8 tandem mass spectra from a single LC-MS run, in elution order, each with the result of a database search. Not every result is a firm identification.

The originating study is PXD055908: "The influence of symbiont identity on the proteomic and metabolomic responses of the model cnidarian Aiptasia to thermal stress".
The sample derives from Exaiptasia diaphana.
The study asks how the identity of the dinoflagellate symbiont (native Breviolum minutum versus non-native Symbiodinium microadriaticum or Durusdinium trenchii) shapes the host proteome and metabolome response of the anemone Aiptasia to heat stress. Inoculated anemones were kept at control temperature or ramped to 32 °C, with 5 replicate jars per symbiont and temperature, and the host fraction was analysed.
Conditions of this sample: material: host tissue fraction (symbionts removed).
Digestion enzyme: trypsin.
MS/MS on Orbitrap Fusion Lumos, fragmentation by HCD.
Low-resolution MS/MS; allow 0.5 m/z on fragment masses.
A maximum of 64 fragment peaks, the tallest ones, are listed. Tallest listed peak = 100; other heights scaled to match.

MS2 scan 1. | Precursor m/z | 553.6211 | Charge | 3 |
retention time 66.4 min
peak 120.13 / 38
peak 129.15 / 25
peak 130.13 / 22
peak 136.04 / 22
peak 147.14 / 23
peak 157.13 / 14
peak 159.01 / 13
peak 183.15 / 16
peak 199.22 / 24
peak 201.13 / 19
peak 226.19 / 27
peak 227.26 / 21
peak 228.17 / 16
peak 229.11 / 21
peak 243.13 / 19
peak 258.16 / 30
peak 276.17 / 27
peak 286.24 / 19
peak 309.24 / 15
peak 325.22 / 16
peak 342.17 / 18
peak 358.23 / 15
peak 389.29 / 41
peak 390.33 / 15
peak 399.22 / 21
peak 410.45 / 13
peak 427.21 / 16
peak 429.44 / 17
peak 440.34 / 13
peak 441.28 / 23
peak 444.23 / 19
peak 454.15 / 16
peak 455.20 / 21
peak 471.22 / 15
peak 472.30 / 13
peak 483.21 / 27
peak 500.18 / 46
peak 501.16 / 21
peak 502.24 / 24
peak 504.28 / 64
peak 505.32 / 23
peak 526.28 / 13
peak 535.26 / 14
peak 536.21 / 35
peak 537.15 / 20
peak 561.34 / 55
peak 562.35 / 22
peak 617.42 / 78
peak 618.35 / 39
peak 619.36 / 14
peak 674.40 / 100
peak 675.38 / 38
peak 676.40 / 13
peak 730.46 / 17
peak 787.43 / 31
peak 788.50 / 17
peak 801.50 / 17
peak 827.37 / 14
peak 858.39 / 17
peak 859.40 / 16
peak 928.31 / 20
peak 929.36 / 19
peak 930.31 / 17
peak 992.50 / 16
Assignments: nothing assigned
Top candidate: no reliable match

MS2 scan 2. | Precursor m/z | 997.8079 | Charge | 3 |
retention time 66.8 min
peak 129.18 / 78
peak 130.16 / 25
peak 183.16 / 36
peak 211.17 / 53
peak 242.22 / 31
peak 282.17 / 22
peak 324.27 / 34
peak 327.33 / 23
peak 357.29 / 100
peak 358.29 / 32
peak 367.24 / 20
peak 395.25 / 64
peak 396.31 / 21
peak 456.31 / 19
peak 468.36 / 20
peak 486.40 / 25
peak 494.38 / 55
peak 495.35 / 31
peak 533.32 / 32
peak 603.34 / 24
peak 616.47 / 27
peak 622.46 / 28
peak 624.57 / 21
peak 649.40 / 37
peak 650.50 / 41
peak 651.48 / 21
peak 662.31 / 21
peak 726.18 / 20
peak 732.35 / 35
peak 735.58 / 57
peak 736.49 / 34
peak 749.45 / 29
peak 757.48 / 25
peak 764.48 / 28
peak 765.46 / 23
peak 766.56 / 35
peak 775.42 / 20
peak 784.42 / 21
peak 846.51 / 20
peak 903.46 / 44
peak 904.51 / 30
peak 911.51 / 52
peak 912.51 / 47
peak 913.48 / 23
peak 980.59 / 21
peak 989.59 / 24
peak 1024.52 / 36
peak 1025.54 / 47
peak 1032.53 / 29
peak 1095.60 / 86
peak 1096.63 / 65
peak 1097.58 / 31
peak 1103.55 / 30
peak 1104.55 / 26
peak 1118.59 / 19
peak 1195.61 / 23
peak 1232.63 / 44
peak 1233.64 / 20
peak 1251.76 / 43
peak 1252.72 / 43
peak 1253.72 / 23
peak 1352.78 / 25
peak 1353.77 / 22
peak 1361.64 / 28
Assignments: y1-H2O = 129.18 | b2 = 327.33 | b3 = 456.31 | y5 = 533.32 | b4 = 603.34 | b9 2+ = 616.47 | y6 = 662.31 | b5 = 732.35 | y15 2+ or b12 2+ = 766.56 | y7 = 775.42 | y8 = 846.51 | y9 = 903.46 | y9 isotope = 904.51 | b16 2+ = 980.59 | b7 = 989.59 | y10 = 1032.53 | y11 = 1103.55 | y11 isotope = 1104.55 | b8 = 1118.59 | y12 = 1232.63 | y12 isotope = 1233.64 | y13 = 1361.64
Top candidate: [+57.0215]-RLEM[+15.9949]EKEELQTAVEEAEGALEAEEGK, 0.65; else RLE[+57.0215]M[+15.9949]EKEELQTAVEEAEGALEAEEGK, 0.05; else something else, 0.30
The site of the modification is ambiguous.

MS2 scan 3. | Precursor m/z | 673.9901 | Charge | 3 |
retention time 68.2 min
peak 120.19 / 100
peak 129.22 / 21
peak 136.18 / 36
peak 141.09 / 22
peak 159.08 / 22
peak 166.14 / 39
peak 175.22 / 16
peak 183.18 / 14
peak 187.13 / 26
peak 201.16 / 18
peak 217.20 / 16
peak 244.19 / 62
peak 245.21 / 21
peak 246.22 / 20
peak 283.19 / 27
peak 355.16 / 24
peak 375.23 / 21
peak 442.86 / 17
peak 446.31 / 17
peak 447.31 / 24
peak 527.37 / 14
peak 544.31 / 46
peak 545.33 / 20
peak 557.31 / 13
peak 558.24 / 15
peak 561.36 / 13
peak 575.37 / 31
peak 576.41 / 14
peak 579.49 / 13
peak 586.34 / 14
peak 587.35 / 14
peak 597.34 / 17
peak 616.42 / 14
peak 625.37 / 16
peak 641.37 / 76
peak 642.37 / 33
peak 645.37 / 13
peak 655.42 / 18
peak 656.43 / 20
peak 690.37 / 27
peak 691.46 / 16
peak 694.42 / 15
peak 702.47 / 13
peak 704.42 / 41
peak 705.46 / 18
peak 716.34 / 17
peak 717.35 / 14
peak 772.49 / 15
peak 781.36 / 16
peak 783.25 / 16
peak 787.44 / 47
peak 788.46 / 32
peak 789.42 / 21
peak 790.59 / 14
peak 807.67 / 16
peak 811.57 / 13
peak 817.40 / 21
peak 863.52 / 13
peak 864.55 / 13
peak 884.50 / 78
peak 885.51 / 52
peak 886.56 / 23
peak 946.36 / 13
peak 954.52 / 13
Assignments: imm(F) = 120.19 | imm(Y) = 136.18 | y2 = 244.19 | a2 = 283.19 | y8 2+ = 442.86 | y11 2+ = 616.42 | b12-H2O 2+ = 656.43 | y6 = 690.37 | y14 2+ = 783.25 | y7 = 787.44 | y15 2+ = 811.57 | y8 = 884.50 | y8 isotope = 885.51
Top candidate: YFSGFDAFSLPPPAYDPK as its M+1 isotope, 0.90
Intensity explained: 33%; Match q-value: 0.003

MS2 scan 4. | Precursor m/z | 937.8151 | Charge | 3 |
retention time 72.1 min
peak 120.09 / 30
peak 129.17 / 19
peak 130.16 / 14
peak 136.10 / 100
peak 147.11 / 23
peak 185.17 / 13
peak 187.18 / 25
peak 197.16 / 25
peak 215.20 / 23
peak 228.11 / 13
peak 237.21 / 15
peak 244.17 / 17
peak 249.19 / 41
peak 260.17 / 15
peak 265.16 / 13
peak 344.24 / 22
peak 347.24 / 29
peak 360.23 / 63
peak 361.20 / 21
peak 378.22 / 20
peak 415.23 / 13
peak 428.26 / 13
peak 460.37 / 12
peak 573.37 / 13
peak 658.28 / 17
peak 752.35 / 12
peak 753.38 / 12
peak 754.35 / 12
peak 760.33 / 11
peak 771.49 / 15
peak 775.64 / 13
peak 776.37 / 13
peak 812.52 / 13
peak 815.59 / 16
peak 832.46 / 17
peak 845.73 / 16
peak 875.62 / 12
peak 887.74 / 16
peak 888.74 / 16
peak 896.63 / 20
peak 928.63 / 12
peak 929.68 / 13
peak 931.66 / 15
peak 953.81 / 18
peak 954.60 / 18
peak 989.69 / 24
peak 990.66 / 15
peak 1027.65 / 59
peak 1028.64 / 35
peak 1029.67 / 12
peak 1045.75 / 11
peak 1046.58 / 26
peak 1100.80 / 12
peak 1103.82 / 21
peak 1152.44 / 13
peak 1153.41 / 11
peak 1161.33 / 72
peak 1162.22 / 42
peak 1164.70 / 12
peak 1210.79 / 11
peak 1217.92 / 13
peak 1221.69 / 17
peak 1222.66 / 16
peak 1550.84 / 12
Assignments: y1-H2O = 129.17 | imm(Y) = 136.10 | y1 = 147.11 | a2 = 187.18 | b2-H2O = 197.16 | b2 = 215.20 | y2 = 260.17 | y3 = 347.24 | b3-H2O = 360.23 | b3-H2O isotope = 361.20 | b3 = 378.22 | y4 = 460.37 | y5 = 573.37 | y14 2+ = 776.37 | y7 or b15-H2O 2+ = 815.59 | y15 2+ = 832.46 | y16 2+ = 896.63 | y18 2+ = 989.69 | y9 = 1027.65 | y9 isotope = 1028.64 | y20 2+ = 1103.82 | y21 2+ = 1161.33 | y10 = 1164.70 | y22 2+ = 1217.92 | y11 = 1221.69 | y11 isotope = 1222.66 | y14 = 1550.84
Top candidate: ITYIN[+0.9840]DLADQLAEEGHPDIELISLK, 0.95
Intensity explained: 55%

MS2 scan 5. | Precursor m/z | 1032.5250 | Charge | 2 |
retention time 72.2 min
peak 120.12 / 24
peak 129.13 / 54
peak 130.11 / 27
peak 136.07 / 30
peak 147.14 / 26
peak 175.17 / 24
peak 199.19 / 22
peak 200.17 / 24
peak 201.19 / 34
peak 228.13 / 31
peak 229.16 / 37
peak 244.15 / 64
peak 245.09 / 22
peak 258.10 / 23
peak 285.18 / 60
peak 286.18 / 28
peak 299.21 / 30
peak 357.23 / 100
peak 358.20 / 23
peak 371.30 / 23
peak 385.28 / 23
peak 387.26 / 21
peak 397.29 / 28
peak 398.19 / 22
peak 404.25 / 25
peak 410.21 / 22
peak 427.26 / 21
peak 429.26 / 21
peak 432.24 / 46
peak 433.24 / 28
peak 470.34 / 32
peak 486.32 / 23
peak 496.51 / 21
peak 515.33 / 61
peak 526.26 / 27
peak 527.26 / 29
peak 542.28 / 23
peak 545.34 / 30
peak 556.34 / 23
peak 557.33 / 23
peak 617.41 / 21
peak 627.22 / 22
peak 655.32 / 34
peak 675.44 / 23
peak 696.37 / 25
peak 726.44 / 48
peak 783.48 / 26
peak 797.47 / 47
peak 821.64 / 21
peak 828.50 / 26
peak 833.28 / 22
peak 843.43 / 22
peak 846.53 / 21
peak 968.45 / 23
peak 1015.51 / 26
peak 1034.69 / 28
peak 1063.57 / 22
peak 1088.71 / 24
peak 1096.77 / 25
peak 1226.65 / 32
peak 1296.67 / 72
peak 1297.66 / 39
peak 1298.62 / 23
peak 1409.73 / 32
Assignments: y1-H2O = 129.13 | imm(Y) = 136.07 | y1 = 147.14 | a2 = 201.19 | b2 = 229.16 | b3 = 357.23 | b3 isotope = 358.20 | y3 = 397.29 | b4 = 470.34 | y4 = 526.26 | a5 = 556.34 | b6 = 655.32 | y6 = 726.44 | y7 = 797.47 | b8-H2O = 821.64 | b9 = 968.45 | y11 = 1296.67 | y11 isotope = 1297.66 | y12 = 1409.73
Top candidate: VEQINAIAEE[+57.0215]LASLEYSK, 0.70; else something else, 0.30

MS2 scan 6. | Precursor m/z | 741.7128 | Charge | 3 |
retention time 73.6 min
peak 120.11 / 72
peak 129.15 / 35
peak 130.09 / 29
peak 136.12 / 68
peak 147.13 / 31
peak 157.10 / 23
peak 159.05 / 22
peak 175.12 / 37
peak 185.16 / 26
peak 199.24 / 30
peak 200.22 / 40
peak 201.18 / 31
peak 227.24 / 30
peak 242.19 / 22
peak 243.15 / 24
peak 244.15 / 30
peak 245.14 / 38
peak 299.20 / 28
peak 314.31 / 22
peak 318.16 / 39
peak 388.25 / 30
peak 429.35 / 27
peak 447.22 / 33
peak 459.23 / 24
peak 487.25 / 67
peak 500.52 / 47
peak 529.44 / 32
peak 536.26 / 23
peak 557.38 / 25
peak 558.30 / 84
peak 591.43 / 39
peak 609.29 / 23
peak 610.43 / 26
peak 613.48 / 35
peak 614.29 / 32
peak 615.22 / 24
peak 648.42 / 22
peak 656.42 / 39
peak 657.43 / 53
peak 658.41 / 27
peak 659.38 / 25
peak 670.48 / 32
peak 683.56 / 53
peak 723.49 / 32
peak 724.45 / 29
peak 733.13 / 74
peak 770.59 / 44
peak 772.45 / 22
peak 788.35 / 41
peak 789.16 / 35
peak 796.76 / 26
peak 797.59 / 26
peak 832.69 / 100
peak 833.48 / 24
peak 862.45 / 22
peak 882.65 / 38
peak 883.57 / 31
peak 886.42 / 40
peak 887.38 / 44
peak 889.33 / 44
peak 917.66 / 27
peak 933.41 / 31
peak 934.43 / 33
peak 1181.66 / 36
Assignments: y1-H2O = 129.15 | y1 = 147.13 | a2 = 175.12 | b2-H2O = 185.16 | y2-H2O = 242.19 | y2-NH3 = 243.15 | y3-NH3 = 314.31 | b3 = 318.16 | y4 = 388.25 | b4 = 447.22 | y5 = 487.25 | y6-NH3 = 557.38 | y11 2+ = 591.43 | y13 2+ = 683.56 | y14 2+ = 733.13 | y15 2+ = 796.76 | y16 2+ = 832.69 | y8 = 882.65 | y17 2+ = 889.33 | y11 = 1181.66
Top candidate: SDDELAQVAIDALH[+57.0215]NSVGALK, 0.70; else something else, 0.30

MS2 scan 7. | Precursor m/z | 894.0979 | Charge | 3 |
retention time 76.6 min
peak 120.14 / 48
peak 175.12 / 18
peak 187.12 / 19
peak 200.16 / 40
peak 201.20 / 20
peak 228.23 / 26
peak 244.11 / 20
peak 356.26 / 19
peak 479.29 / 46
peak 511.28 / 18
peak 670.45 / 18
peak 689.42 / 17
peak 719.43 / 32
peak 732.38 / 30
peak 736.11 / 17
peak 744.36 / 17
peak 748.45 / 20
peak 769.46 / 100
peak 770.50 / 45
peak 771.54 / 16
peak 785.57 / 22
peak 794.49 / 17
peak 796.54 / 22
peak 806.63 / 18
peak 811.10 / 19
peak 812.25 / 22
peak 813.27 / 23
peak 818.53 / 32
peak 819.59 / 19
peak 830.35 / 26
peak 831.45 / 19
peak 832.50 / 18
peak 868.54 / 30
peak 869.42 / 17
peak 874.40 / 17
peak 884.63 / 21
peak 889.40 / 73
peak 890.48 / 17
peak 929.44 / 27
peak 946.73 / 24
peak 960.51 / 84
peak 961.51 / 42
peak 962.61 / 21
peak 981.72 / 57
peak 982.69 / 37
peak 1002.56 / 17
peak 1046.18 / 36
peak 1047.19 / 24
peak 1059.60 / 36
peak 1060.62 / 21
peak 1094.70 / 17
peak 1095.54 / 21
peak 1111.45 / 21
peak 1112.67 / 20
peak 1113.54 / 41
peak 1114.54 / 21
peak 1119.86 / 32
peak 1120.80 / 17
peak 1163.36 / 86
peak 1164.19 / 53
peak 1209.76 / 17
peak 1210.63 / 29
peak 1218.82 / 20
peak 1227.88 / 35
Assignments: nothing assigned
Top candidate: not identified

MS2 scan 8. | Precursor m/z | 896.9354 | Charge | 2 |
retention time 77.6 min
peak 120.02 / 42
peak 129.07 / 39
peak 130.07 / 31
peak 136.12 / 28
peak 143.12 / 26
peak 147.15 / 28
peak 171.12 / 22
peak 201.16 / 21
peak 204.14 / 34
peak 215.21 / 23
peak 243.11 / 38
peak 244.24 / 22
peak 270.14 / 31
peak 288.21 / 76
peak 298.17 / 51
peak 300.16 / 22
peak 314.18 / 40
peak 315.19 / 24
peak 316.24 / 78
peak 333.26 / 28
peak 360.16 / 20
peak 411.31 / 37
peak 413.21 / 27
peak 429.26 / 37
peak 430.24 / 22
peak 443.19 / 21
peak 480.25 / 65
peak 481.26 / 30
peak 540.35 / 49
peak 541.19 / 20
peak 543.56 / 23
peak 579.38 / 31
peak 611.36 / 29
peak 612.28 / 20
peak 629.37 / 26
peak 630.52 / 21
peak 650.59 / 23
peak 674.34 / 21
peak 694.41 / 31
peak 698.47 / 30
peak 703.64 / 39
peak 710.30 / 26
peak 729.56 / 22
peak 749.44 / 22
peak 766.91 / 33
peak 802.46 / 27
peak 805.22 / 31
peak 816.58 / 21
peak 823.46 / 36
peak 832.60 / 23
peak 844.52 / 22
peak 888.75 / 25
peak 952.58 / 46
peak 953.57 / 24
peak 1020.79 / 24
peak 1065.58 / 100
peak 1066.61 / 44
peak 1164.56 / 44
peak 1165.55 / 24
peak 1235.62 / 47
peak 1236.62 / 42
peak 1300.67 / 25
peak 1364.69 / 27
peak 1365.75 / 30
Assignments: imm(F) = 120.02 | y1-H2O = 129.07 | y1 = 147.15 | y2 = 204.14 | a2 = 288.21 | b2-H2O = 298.17 | b2 = 316.24 | y3 = 333.26 | b3-H2O = 411.31 | b3 = 429.26 | y4 = 480.25 | b4-H2O = 540.35 | b4-H2O isotope = 541.19 | y5 = 579.38 | b5-H2O = 611.36 | b5 = 629.37 | y6 = 694.41 | b6-H2O = 710.30 | y7 = 823.46 | y14 2+ = 832.60 | y8 = 952.58 | y8 isotope = 953.57 | y9 = 1065.58 | y9 isotope = 1066.61 | y10 = 1164.56 | y10 isotope = 1165.55 | y11 = 1235.62 | y11 isotope = 1236.62 | y12 = 1364.69
Top candidate: EWIEAVLEEN[+0.9840]VFEGK, 0.99
Intensity explained: 57%; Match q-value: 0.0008